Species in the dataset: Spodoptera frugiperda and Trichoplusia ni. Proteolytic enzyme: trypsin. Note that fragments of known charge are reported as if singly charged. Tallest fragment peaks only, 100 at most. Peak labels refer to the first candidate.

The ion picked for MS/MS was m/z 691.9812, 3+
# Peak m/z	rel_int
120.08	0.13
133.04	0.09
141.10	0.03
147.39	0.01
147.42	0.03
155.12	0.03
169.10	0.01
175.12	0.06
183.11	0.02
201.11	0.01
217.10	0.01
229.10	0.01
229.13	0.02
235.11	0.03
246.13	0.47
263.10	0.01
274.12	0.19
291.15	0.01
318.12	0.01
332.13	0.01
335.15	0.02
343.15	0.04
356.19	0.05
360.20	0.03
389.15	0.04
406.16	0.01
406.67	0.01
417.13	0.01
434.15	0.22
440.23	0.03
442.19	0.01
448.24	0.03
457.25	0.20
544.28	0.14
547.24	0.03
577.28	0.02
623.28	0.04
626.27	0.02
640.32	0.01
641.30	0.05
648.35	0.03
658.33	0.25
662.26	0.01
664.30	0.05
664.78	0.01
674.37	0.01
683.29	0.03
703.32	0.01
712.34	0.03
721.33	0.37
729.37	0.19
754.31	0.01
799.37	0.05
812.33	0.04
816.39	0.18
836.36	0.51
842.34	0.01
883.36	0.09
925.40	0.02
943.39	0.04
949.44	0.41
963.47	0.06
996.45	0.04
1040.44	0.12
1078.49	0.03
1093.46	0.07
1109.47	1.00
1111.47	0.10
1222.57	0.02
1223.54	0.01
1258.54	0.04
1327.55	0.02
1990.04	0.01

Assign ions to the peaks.
120.08 is imm(F) | 141.10 is a2 | 169.10 is b2 | 175.12 is y1 | 229.13 is y4(2+) | 360.20 is y3 | 440.23 is y4-NH3 | 442.19 is b8(2+) | 457.25 is y4 | 544.28 is y5 | 547.24 is b10-H2O(2+) | 623.28 is b6 | 640.32 is y6-H2O | 641.30 is y6-NH3 | 658.33 is y6 | 712.34 is y7-NH3 | 729.37 is y7 | 754.31 is b7 | 799.37 is y8-NH3 | 816.39 is y8 | 883.36 is b8 | 963.47 is y9 | 996.45 is b9 | 1078.49 is y10 | 1093.46 is b10-H2O | 1111.47 is b10 | 1258.54 is b11 | 1327.55 is b12-H2O

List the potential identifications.
APTTDHMEIDFSANSPANR (0.99)

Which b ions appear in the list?
b2, b6, b7, b8, b9, b10 and b11.

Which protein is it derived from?
Insulin receptor substrate 1 (LOC113497656, A0A7E5VXQ7, Trichoplusia ni), residues 589 to 607.

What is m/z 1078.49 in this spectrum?
The ion y10 accounts for m/z 1078.49: the last 10 residues (DFSANSPANR), charge 1+.